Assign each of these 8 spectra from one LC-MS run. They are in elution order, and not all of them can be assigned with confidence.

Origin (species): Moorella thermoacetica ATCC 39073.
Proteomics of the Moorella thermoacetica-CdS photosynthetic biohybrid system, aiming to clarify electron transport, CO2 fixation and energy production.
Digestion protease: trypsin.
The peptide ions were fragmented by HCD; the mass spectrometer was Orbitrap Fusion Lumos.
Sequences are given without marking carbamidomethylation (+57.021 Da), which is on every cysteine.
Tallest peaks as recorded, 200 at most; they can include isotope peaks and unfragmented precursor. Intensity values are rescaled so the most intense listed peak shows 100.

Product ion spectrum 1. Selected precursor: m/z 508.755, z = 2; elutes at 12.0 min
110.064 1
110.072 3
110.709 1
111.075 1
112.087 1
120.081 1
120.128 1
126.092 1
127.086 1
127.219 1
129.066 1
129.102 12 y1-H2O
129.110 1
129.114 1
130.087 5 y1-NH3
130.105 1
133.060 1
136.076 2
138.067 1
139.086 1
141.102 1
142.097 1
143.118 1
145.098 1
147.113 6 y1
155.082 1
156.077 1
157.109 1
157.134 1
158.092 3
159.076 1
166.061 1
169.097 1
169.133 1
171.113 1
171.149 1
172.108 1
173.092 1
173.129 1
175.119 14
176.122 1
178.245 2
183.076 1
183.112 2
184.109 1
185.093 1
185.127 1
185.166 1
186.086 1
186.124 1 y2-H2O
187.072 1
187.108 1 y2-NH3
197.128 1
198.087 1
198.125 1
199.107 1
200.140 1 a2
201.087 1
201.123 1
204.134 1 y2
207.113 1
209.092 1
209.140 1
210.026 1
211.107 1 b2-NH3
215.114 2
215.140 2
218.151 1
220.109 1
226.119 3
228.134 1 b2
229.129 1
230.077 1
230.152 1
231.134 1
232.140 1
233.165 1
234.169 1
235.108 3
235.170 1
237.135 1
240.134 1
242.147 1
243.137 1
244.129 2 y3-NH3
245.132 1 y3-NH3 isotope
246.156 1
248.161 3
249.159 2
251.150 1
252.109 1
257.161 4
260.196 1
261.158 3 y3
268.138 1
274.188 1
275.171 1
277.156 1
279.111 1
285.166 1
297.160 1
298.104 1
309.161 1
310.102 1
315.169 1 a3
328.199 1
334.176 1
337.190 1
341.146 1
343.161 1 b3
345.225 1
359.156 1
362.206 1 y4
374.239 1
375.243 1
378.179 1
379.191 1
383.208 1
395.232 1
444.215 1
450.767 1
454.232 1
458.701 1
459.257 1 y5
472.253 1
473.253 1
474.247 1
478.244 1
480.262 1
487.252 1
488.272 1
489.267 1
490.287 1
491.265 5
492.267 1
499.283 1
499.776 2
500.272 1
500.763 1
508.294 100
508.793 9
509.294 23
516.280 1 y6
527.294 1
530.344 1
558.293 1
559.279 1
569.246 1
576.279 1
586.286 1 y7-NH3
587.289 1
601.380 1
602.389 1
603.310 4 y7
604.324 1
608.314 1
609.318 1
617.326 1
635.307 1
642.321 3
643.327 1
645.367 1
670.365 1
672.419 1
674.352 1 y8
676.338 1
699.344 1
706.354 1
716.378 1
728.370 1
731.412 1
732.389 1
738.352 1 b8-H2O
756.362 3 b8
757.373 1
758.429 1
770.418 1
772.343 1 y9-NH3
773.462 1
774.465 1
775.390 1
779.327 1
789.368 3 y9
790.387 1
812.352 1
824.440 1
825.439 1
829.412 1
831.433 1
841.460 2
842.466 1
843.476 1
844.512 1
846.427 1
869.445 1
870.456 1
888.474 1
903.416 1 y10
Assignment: LNN(deam)ASGPTGGK
Match confidence: 0.98
Modified residues: deamidation on N3 | Order not shown by the fragments: none

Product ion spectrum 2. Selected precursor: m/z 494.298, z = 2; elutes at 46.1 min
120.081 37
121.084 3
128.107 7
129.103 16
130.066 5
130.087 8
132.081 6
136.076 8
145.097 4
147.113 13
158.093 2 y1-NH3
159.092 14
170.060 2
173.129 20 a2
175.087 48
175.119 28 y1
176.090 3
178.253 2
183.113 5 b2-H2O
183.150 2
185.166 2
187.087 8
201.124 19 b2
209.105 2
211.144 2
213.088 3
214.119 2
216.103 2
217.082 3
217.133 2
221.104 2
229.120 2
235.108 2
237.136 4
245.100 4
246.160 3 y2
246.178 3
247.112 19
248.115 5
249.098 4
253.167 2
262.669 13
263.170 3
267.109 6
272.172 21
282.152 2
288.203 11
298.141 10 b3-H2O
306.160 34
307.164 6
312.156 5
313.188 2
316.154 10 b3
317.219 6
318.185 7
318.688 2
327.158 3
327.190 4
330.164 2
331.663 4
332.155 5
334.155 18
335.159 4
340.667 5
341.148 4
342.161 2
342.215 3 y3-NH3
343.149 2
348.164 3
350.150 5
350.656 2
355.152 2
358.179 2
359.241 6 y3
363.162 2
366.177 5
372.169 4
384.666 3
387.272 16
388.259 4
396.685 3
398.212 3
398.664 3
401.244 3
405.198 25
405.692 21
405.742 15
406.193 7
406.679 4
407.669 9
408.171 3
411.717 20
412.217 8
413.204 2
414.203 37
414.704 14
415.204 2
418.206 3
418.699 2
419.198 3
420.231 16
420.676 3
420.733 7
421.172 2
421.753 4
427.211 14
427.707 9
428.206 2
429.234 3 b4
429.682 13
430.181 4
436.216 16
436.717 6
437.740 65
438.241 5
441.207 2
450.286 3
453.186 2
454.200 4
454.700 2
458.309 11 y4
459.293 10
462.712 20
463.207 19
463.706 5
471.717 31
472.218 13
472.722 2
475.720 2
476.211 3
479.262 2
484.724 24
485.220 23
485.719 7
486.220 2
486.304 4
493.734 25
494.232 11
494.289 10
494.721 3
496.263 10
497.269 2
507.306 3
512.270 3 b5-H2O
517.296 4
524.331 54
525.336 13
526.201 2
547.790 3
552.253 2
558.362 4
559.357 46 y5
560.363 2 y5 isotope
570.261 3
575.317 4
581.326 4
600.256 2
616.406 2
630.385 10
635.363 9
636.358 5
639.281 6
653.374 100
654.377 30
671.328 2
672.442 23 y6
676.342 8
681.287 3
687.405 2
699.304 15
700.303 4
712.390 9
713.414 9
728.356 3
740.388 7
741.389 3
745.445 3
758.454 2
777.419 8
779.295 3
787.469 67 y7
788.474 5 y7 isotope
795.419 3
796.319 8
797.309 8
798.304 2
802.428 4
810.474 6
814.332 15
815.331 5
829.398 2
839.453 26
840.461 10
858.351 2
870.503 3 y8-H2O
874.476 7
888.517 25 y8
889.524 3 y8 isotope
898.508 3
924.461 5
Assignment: VTDITVLAR
Match confidence: 0.99
Modified residues: none | Order not shown by the fragments: none

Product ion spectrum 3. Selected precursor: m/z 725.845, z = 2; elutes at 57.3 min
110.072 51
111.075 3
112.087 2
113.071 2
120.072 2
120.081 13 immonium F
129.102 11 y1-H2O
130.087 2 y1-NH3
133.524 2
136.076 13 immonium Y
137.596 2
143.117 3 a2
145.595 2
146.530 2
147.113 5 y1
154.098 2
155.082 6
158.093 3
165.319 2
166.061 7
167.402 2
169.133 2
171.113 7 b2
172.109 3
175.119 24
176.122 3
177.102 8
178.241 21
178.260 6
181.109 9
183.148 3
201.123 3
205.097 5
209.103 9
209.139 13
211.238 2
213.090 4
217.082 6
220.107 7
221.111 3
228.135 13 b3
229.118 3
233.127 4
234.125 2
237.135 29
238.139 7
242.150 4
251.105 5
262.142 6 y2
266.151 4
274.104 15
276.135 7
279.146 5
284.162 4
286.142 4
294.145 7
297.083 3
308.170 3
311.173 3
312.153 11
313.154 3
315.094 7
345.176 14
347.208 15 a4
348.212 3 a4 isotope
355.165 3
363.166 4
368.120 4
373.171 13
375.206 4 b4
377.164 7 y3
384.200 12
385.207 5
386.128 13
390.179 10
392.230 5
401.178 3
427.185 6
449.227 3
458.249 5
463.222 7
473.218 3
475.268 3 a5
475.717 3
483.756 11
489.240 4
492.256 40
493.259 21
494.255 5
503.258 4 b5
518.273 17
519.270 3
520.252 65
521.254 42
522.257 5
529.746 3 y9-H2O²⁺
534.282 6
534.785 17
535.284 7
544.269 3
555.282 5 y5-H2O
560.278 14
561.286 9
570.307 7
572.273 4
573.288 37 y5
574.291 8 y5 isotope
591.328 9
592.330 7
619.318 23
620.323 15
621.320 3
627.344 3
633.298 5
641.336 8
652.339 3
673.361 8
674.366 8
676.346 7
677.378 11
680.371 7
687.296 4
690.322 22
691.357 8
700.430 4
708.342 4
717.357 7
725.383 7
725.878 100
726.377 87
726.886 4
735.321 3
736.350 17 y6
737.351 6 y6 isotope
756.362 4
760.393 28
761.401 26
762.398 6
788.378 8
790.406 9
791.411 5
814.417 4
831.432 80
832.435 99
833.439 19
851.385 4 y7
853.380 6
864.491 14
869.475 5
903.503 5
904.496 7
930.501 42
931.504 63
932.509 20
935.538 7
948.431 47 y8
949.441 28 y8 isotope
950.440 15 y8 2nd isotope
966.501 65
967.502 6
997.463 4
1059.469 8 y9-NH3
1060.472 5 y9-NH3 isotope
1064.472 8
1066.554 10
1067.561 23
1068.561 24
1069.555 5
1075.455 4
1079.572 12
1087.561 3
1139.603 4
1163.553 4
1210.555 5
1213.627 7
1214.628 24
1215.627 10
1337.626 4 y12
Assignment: IGGFQPDYPVDDK
Match confidence: 0.90
Modified residues: none | Order not shown by the fragments: P9-V10

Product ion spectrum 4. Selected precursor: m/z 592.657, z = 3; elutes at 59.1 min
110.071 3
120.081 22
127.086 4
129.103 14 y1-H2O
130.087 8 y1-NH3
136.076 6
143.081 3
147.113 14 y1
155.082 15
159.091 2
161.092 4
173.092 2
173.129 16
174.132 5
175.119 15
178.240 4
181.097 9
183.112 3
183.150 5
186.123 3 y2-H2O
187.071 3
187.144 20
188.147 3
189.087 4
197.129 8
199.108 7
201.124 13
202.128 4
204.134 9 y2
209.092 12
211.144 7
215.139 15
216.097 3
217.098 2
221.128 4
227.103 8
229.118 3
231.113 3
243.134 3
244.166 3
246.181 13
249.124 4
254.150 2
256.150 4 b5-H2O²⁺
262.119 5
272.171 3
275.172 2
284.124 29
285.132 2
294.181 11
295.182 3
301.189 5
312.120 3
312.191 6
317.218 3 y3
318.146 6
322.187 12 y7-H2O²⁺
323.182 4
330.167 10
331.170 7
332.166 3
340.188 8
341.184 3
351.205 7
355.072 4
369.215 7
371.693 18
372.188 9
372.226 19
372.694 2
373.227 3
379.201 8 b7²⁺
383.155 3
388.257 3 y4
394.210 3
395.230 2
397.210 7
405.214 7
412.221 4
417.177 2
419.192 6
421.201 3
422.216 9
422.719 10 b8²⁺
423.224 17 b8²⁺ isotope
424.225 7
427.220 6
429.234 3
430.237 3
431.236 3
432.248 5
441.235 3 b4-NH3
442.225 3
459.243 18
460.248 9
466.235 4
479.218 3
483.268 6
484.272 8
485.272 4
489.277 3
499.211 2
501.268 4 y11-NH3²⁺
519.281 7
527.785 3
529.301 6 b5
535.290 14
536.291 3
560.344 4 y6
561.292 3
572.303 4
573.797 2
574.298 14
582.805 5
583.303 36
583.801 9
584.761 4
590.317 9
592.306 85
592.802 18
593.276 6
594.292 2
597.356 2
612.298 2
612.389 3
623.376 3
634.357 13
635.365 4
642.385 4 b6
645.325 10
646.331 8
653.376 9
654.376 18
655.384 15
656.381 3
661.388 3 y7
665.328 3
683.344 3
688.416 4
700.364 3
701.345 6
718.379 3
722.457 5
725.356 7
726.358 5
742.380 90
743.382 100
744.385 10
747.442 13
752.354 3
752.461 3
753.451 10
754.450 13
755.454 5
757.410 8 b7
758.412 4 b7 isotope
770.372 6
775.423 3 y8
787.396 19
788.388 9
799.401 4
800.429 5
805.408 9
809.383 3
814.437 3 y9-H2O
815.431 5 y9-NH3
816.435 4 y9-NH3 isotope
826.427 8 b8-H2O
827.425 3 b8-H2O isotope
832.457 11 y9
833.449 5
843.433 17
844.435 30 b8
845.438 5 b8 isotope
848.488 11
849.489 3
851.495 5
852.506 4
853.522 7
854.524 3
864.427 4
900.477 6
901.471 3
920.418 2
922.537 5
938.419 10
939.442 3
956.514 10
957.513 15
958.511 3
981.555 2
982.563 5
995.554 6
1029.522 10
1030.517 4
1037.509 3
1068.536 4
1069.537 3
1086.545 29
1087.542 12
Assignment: KITDALDSVGNTTAAIGK selected as M+1
Match confidence: 0.90
Modified residues: none | Protein's organism: Moorella thermoacetica | Order not shown by the fragments: K1-A5, T13-A14

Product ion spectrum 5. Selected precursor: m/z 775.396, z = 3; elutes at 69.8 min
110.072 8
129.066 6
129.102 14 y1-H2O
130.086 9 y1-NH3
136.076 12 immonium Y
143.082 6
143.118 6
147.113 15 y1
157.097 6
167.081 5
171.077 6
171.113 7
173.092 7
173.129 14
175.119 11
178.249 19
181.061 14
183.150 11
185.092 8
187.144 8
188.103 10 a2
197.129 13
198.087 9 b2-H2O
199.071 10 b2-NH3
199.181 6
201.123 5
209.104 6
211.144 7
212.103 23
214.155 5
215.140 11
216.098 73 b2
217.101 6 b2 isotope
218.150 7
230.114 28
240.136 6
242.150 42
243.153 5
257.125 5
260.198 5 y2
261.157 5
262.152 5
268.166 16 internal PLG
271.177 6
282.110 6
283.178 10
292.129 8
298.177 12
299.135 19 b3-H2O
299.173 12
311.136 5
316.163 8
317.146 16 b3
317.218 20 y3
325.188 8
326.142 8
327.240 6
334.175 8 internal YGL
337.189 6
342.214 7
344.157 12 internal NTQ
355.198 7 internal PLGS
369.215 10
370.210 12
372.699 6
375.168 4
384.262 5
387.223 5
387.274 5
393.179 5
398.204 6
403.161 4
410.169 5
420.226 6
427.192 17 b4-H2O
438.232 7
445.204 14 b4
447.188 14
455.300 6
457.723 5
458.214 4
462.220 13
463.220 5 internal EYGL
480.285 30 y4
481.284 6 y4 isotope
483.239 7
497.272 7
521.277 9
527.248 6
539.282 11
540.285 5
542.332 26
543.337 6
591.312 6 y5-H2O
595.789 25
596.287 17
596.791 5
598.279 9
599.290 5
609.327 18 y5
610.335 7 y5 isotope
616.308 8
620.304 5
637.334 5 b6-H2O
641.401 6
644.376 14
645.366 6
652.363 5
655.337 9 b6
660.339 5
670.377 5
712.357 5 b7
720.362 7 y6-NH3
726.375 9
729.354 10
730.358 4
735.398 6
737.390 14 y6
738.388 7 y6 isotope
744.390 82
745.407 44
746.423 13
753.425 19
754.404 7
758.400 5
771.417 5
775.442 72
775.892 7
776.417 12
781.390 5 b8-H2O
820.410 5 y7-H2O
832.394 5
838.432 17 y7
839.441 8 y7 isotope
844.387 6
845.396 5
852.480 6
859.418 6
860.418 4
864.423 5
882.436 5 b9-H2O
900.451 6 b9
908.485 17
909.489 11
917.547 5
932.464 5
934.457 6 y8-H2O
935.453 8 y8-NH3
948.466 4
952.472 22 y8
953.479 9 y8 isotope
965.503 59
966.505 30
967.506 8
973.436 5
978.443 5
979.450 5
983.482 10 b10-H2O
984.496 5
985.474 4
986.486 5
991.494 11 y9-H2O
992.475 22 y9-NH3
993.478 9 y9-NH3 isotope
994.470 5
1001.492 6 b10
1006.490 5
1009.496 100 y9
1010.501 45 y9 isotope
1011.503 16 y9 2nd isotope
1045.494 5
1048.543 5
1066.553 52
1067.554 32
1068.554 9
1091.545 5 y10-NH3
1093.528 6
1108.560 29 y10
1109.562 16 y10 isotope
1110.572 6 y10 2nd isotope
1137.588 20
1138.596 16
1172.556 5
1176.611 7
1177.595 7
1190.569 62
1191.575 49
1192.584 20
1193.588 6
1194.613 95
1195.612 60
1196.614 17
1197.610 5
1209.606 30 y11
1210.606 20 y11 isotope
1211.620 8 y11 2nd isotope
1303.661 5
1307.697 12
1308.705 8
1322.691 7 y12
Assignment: SQTQPLGSTTLTVGNTQEYGLK selected as M+1
Match confidence: 0.99
Modified residues: none | Order not shown by the fragments: S1-Q2, P5-L6, S8-T9

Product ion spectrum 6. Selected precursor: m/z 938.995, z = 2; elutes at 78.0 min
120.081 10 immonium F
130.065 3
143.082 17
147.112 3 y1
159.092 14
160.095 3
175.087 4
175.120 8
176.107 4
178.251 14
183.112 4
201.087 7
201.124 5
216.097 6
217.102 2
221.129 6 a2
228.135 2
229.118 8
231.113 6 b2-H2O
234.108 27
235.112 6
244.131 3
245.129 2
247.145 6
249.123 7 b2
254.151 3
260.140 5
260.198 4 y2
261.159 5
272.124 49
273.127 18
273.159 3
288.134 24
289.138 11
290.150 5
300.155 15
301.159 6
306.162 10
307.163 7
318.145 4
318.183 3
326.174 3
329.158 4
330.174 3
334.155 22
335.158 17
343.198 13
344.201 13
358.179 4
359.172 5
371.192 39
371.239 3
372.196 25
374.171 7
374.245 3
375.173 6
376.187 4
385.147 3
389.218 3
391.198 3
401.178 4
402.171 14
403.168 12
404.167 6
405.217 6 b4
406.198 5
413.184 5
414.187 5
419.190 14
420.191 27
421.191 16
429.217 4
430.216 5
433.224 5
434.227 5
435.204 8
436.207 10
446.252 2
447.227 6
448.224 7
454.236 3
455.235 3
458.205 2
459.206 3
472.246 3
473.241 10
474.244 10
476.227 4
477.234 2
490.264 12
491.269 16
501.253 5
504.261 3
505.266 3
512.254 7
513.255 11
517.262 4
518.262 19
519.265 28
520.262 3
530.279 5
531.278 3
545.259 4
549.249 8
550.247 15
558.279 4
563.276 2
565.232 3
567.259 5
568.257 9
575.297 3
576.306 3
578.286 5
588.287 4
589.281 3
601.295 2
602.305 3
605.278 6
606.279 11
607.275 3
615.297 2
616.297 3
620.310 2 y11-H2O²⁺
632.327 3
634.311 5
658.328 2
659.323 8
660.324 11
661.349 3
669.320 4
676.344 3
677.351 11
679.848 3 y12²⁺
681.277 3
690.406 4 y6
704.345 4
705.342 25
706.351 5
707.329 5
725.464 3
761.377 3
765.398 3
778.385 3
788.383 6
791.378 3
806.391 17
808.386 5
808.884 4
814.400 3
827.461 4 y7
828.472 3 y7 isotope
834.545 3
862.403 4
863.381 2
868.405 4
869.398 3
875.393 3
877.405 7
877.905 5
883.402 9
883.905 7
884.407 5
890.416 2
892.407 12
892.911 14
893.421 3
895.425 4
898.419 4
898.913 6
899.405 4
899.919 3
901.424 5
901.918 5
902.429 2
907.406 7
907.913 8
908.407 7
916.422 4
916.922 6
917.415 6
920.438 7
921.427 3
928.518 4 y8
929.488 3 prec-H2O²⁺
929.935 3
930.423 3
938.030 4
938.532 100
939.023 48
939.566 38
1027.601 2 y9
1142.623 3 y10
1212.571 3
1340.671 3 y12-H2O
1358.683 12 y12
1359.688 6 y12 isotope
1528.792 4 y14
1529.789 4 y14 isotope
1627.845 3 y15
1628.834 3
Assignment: FTVGITDDVTHTSLEIK selected as M+1
Match confidence: 0.65
Lower-ranked matches: none of these - 0.35

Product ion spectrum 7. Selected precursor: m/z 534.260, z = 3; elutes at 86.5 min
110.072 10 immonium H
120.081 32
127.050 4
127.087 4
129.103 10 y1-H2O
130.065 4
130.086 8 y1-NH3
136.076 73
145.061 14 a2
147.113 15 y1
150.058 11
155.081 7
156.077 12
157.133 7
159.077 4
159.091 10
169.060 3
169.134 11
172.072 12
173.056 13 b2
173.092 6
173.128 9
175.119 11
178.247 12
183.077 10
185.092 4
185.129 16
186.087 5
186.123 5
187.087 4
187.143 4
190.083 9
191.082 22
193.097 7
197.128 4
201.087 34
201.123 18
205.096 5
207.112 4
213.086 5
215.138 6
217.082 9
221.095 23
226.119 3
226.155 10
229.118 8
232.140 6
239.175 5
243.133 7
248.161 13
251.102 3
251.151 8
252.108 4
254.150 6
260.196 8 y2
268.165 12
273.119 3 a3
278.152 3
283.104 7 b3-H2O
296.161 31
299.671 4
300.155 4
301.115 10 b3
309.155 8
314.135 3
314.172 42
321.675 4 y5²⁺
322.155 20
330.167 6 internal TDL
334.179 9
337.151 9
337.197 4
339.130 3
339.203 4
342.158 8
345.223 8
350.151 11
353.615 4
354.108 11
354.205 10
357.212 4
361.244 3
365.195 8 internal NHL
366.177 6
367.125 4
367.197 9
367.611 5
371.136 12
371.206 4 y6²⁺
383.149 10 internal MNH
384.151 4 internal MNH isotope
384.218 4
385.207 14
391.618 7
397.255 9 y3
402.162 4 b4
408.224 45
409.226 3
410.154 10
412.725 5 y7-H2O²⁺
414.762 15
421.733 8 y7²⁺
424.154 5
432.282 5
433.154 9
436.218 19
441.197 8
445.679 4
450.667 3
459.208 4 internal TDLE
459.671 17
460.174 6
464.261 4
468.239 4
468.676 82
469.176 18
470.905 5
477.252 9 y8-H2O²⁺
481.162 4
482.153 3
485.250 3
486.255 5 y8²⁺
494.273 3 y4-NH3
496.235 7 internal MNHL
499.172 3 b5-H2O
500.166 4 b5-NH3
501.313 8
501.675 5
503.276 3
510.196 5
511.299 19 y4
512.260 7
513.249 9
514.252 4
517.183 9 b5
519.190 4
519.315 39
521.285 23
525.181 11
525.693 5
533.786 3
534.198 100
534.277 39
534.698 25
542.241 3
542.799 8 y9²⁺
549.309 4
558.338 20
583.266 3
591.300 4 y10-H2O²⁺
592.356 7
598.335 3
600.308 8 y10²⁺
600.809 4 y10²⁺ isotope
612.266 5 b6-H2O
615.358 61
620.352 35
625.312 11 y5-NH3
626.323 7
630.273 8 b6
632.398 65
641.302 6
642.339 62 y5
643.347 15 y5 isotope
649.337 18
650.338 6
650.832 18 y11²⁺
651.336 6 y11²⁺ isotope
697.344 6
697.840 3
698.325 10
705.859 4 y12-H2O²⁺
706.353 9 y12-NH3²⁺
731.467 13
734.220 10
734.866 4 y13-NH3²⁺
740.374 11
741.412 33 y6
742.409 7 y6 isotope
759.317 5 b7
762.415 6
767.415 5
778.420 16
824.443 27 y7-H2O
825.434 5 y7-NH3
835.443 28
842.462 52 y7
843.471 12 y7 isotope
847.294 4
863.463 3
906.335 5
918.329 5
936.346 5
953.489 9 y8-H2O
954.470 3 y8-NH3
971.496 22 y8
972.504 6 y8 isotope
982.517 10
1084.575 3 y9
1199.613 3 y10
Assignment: N(deam)GQTDLETVMNHLK
Match confidence: 0.95
Modified residues: deamidation on N1 | Order not shown by the fragments: N1-G2

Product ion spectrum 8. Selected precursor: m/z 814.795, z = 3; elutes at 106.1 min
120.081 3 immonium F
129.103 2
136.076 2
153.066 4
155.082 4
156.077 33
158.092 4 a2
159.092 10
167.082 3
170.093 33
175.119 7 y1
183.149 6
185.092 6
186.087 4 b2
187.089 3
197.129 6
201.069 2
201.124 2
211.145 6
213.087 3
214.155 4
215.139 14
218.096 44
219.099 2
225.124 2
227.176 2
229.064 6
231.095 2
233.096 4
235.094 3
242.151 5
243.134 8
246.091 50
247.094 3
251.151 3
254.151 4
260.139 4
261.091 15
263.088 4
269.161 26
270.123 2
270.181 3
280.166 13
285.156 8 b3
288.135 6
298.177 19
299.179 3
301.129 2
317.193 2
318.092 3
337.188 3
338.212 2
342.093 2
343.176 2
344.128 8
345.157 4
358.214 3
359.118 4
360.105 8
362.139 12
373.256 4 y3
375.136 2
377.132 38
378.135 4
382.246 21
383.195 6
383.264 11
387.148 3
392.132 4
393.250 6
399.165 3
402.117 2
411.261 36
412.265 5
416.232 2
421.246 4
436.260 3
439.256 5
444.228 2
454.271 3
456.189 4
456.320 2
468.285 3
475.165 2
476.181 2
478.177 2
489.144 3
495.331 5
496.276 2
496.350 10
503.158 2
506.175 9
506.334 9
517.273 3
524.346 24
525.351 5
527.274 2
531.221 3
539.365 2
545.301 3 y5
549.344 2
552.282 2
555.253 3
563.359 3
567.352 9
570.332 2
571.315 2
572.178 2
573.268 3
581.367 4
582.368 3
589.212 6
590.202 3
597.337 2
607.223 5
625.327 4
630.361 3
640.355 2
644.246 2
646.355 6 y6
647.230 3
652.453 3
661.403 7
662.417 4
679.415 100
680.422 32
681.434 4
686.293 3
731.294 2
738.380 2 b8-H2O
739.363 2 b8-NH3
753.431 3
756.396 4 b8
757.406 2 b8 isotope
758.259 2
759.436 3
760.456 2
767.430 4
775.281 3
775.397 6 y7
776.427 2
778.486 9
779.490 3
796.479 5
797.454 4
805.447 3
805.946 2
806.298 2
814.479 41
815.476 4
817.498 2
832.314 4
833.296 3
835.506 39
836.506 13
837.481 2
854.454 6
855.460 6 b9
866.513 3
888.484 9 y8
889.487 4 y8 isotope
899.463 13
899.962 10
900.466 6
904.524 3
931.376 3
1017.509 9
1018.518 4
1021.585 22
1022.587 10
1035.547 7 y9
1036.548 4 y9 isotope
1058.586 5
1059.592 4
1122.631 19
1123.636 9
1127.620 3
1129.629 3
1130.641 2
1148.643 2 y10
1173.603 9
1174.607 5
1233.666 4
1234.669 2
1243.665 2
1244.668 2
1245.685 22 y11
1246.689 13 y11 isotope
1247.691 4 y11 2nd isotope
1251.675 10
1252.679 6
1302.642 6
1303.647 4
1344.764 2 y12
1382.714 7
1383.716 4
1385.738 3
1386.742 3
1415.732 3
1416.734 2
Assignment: NAVLETGAVIQVPLFIETGDVVR selected as M+2
Match confidence: 0.85
Lower-ranked matches: none of these - 0.15
Modified residues: none | Protein's organism: Moorella thermoacetica | Order not shown by the fragments: N1-A2, L4-A8, I10-Q11, G19-D20